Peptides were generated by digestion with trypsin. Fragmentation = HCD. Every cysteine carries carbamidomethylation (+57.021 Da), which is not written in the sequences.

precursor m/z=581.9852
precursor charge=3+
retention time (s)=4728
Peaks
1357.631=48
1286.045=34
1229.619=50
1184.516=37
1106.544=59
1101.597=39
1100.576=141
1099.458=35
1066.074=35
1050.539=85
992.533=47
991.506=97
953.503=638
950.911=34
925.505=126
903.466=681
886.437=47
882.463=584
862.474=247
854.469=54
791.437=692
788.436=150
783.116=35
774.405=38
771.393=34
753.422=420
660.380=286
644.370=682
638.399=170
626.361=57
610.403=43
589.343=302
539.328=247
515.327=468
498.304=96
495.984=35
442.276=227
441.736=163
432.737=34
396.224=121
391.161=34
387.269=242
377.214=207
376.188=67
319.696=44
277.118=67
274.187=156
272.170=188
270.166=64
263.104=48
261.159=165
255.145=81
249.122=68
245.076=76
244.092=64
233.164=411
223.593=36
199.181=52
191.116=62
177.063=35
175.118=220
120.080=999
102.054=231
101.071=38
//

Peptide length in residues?
The peptide has 14 residues.

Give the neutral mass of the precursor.
It is 1742.934 Da, since (m/z − 1.00728) × 3 gives that value.

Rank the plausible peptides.
[Acetyl]-LRLNVDEAFEQLVR - near certain

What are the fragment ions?
- imm(Q), 101.07
- imm(E), 102.05
- imm(F), 120.08
- y1, 175.12
- DE internal, 245.08
- FE-CO internal, 249.12
- b4(2+), 270.17
- y2, 274.19
- FE internal, 277.12
- b6(2+), 377.21
- y3, 387.27
- y6(2+), 396.22
- b7(2+), 441.74
- y4-NH3, 498.30
- y4, 515.33
- b4, 539.33
- a5, 610.40
- y5-H2O, 626.36
- b5, 638.40
- y5, 644.37
- b6, 753.42
- y6-NH3, 774.41
- y6, 791.44
- a7, 854.47
- y7, 862.47
- b7, 882.46
- a8, 925.51
- b8, 953.50
- b9, 1100.58
- y9, 1106.54
- b10, 1229.62

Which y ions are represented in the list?
y1, y2, y3, y4, y5, y6, y7 and y9.

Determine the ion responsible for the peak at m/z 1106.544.
The m/z 1106.544 peak is y9, meaning the last 9 residues (DEAFEQLVR), charge 1+.

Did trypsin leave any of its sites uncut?
1, namely after R2.